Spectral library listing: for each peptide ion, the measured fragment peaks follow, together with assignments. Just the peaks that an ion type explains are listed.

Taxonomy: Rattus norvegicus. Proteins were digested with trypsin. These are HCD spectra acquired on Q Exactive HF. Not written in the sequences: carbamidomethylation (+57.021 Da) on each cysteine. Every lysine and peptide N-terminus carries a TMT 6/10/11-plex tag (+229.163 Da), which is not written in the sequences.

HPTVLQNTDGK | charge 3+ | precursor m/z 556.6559
```text
101.071:215 = immonium Q
110.072:754 = immonium H
216.099:87 = int(NT)
230.170:628 = intact tag
274.163:630 = b3-H2O^2+
283.169:355 = b3^2+
323.699:455 = b4-H2O^2+
332.704:379 = b4^2+
339.235:118 = a1
367.228:658 = b1
376.276:302 = y1
389.245:151 = b5^2+
433.299:1000 = y2
437.233:171 = y6-H2O^2+
453.274:158 = b6^2+
547.320:177 = b3-H2O
548.326:631 = y3
565.333:289 = b3
636.404:154 = a4
646.393:87 = b4-H2O
649.374:401 = y4
664.400:600 = b4
746.392:207 = y5-NH3
763.416:491 = y5
777.485:449 = b5
874.442:177 = y6-NH3
905.539:116 = b6
```
Probability correct: 0.99

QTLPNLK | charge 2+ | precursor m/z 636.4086
```text
101.071:61 = immonium Q
230.171:1000 = intact tag
330.234:60 = a1
358.229:215 = b1
376.277:426 = y1
459.277:245 = b2
489.364:88 = y2
572.361:325 = b3
700.457:548 = y4
813.541:78 = y5
914.589:130 = y6
```
Probability correct: 0.98

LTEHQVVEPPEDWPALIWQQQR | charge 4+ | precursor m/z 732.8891
```text
101.071:127 = immonium Q
159.092:1000 = immonium W
175.119:706 = y1
230.171:731 = intact tag
282.182:210 = int(PAL)
342.132:167 = int(PED)
343.253:235 = b1
419.735:303 = b5^2+
431.235:171 = y3
439.184:809 = int(PPED)
469.269:263 = b6^2+
518.804:168 = b7^2+
559.296:255 = y4
583.325:371 = b8^2+
625.267:124 = int(PPEDW)
631.852:118 = b9^2+
710.412:151 = b4
745.375:763 = y5
802.413:484 = b12^2+
838.474:147 = b5
858.459:517 = y6
895.455:154 = b13^2+
937.529:138 = b6
971.545:285 = y7
1036.593:236 = b7
1042.584:264 = y8
1139.637:299 = y9
1165.647:726 = b8
```
Probability correct: 0.99

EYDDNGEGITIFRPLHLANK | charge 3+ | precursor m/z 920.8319
```text
110.072:88 = immonium H
230.171:771 = intact tag
331.218:123 = a1
359.213:445 = b1
376.276:310 = y1
490.321:187 = y2
511.321:90 = y7^2+
522.279:132 = b2
561.357:253 = y3
637.304:657 = b3
674.440:178 = y4
719.452:65 = y10^2+
752.331:760 = b4
769.971:77 = y11^2+
770.478:87 = y11^2+ isotope
811.500:111 = y5
855.027:351 = y13^2+
866.367:76 = b5
870.426:314 = b13^2+
915.163:1000 = prec-NH3^3+
948.056:110 = y15^2+
996.571:86 = y16-NH3^2+
1005.081:617 = y16^2+
1021.641:377 = y7
1052.439:201 = b7
1062.593:484 = y17^2+
1109.458:104 = b8
1120.119:126 = y18^2+
1193.115:84 = b19^2+
1193.623:157 = b19^2+ isotope
1201.639:240 = y19^2+
```
Probability correct: 0.99

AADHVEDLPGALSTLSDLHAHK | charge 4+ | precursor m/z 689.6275
```text
110.072:149 = immonium H
155.082:48 = int(PG)
226.119:134 = int(PGA)
230.171:81 = intact tag
312.669:376 = b4^2+
339.203:52 = int(LPGA)
344.145:42 = int(VED)
361.221:46 = y4^2+
362.203:114 = b5^2+
376.276:188 = y1
417.760:35 = y5^2+
426.726:128 = b6^2+
475.230:37 = b7-H2O^2+
484.239:1000 = b7^2+
487.273:168 = b3
513.336:191 = y2
518.789:37 = y7^2+
540.780:116 = b8^2+
559.317:52 = y14^3+
584.373:166 = y3
624.333:206 = b4
625.858:54 = y9^2+
653.330:33 = b11^2+
669.374:119 = y10^2+
721.435:94 = y4
723.401:47 = b5
725.918:77 = y11^2+
761.433:44 = y12^2+
789.944:124 = y13^2+
829.461:52 = y14-H2O^2+
834.523:58 = y5
838.473:432 = y14^2+
949.542:41 = y6
967.469:154 = b7
1036.581:77 = y7
1080.561:82 = b8
1337.755:41 = y10
```
Probability correct: 0.99